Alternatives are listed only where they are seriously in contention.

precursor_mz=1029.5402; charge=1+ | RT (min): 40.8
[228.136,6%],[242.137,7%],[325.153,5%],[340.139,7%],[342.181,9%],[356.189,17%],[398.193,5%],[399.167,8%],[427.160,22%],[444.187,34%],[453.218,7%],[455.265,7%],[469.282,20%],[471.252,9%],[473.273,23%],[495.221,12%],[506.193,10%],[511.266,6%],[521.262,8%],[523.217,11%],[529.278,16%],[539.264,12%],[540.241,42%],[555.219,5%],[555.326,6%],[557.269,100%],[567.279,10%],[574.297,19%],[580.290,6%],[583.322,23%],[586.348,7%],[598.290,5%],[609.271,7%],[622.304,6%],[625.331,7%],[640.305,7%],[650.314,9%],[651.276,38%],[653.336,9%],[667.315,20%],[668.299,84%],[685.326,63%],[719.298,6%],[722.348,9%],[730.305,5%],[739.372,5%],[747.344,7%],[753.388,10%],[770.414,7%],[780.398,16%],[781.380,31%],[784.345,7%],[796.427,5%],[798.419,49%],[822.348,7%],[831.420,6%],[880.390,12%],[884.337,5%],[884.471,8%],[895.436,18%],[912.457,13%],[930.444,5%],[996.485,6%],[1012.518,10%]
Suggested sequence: SQNNLQINV - 99%
Formula: C42H72N14O16 | Share of listed intensity explained: 65% | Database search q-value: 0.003 | Protein match: GRIP and coiled-coil domain-containing protein 2 (GCC2, Q8IWJ2) | Position in protein: 1368-1376 | Neutral mass: 1028.533 Da | Stretches of unproven order: S1-N4
Fragment matches: 228.136 is internal NL | 342.181 is internal NNL | 356.189 is internal NLQ | 427.160 is b4-NH3 | 444.187 is b4 | 455.265 is y4-H2O | 469.282 is internal NLQI | 473.273 is y4 | 529.278 is a5 | 539.264 is b5-H2O | 540.241 is b5-NH3 | 557.269 is b5 | 586.348 is y5 | 667.315 is b6-H2O | 668.299 is b6-NH3 | 685.326 is b6 | 770.414 is a7 | 780.398 is b7-H2O | 781.380 is b7-NH3 | 798.419 is b7 | 884.471 is a8 | 895.436 is b8-NH3 | 912.457 is b8 | 1012.518 is precursor-NH3

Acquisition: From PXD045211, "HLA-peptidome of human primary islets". The analysed material came from Homo sapiens. Sample details: material: pancreatic islets; clinical group: non-diabetic donor; treatment: none (untreated); extract: HLA class I-bound peptides (W6/32 immunoprecipitation). There was no protease digestion in this experiment. Spectra from timsTOF SCP.